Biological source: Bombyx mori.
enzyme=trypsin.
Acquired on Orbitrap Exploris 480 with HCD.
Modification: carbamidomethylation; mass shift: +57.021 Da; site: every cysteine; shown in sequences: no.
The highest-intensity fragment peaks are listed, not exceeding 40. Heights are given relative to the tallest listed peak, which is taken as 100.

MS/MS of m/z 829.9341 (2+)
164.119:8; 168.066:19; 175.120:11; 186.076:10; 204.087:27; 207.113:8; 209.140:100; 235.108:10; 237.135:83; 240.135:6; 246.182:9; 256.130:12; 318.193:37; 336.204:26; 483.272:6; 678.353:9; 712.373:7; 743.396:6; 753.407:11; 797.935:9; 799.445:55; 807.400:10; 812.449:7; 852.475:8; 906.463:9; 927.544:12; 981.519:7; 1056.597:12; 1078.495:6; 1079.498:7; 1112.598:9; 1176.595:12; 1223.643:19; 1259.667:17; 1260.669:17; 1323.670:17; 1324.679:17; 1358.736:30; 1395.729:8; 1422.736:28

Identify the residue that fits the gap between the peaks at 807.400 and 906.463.
Here the gap is 99.063, a match for valine (V) with its residue mass of 99.068.

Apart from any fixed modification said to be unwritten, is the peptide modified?
Yes, the peptide has oxidation on M11.

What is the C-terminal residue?
Lysine, i.e. K.

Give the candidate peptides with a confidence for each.
HVVFGNVVEGM[Oxidation]EVVK, secure, 99%

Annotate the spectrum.
209.14 [a2], 237.14 [b2], 246.18 [y2], 318.19 [b3-H2O], 336.20 [b3], 483.27 [b4], 678.35 [y6], 743.40 [y7-CH4SO], 753.41 [b7], 797.94 [precursor-CH4SO++], 807.40 [y7], 852.48 [b8], 906.46 [y8], 981.52 [b9], 1112.60 [y11-CH4SO], 1176.60 [y11], 1259.67 [y12-CH4SO], 1260.67 [y12-CH4SO M+1], 1323.67 [y12], 1324.68 [y12 M+1], 1358.74 [y13-CH4SO], 1422.74 [y13]

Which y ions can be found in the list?
y2, y6, y7, y8, y11, y12 and y13.

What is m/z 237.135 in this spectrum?
m/z 237.135 = b2; the first 2 residues (HV), charge 1+.

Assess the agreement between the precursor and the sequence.
Taking 829.9322 as the calculated m/z, the error equals +2.3 ppm.